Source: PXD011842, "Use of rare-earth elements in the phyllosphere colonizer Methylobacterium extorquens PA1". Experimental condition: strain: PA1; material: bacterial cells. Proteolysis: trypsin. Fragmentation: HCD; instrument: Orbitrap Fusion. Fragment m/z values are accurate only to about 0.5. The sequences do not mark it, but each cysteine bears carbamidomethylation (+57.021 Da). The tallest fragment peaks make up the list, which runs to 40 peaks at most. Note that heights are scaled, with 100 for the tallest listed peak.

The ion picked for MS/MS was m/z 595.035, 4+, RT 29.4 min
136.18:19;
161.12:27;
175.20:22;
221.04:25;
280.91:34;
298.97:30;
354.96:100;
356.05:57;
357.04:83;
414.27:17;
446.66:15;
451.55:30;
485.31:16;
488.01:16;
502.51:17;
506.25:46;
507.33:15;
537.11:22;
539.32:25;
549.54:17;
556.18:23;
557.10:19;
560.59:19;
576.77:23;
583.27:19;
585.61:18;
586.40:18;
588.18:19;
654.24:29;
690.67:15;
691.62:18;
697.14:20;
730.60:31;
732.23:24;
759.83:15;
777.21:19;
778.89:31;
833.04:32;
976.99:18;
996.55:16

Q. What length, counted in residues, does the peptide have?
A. Length: 22 residues.

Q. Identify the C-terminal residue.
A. Arginine [R].

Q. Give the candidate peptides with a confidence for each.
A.
  TSTQASHPSVKADAYTGDFTHR (99%)

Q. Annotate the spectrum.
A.
357.04,b7++
280.91,y4++
833.04,y15++
730.60,y20+++
654.24,y18+++
161.12,a2
732.23,y6
175.20,y1
136.18,imm(Y)
691.62,b14++ or y12++
549.54,b16+++
996.55,b10 or y8

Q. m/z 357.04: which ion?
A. At m/z 357.04 the ion is b7++, which denotes the first 7 residues (TSTQASH), charge 2+.